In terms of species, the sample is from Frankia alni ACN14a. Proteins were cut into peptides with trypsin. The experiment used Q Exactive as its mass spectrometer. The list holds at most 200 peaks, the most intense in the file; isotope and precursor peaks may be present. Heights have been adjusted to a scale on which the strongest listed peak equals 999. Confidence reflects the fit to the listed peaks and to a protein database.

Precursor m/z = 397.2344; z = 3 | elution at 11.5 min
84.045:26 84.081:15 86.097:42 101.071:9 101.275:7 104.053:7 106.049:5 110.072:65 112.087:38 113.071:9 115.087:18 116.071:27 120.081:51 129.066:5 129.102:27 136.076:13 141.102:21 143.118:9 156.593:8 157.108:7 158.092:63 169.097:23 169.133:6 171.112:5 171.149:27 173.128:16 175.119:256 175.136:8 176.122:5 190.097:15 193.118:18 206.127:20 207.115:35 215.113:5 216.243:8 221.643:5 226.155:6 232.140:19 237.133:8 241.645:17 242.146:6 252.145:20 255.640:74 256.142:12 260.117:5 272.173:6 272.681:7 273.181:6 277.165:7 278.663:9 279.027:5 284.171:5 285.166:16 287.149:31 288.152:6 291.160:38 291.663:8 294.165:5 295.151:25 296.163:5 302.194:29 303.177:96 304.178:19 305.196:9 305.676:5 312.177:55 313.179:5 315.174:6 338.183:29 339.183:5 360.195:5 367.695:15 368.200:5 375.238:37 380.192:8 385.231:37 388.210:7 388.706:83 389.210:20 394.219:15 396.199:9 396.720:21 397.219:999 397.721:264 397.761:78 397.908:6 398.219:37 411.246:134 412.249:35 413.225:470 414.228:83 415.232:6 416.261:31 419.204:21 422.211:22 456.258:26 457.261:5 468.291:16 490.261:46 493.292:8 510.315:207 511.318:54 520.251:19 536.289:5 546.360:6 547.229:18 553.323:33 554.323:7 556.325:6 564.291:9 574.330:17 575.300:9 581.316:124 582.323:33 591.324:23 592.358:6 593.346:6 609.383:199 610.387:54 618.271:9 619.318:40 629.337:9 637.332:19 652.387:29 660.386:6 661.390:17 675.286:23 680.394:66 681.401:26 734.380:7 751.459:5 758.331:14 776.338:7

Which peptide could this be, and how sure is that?
RAGQPAVVVHR
How sure: almost certain

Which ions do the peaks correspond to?
y1 = 175.119, y2 = 312.177, y2 2+ = 156.593, y3 = 411.246, y3 2+ = 206.127, y4 = 510.315, y5 = 609.383, y5 2+ = 305.196, b3 = 285.166, b4 = 413.225, b4 2+ = 207.115, b5 2+ = 255.640, b6 = 581.316, b6 2+ = 291.160, y1-H2O = 157.108, y1-NH3 = 158.092, y2-H2O = 294.165, y2-NH3 = 295.151, y3-NH3 = 394.219, y4-NH3 = 493.292, y5-NH3 = 592.358, b6-NH3 = 564.291, a4 = 385.231, a6 = 553.323, internal AG = 129.066, internal PA-CO = 141.102, internal AV-CO = 143.118, internal PA = 169.097, internal AV = 171.112, internal VH = 237.133, imm Q-NH3 = 84.045, imm Q = 101.071, imm H = 110.072, imm R-NH3 = 112.087, y1 M+1 = 176.122, b5 2+ M+1 = 256.142, b6 2+ M+1 = 291.663, y2 M+1 = 313.179, y3 M+1 = 412.249, b4 M+1 = 414.228, b4 M+2 = 415.232, y4 M+1 = 511.318, a6 M+1 = 554.323, b6 M+1 = 582.323, y5 M+1 = 610.387

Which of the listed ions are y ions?
y1, y2, y3, y4 and y5.

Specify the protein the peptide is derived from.
CinA-like protein (FRAAL5732, Q0RDV2), residues 175 to 185.